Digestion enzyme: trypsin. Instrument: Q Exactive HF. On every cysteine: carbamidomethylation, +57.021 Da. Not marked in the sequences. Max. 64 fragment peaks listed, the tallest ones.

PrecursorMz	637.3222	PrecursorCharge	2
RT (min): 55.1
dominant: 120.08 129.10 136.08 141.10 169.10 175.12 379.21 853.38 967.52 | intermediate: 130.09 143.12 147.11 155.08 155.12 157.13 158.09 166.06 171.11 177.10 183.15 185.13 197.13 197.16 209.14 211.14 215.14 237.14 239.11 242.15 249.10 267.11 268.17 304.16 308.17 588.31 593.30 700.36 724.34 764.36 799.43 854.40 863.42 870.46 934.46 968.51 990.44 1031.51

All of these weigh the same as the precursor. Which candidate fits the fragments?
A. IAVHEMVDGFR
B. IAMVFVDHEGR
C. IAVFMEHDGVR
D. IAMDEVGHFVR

A fits best.

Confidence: 0.99
Explained peaks: F immonium 120.08, a2 157.13, y1-NH3 158.09, y1 175.12, b2 185.13, y3 379.21, y5 593.30, y6 724.34, y7 853.38, b9-H2O 934.46, y8 990.44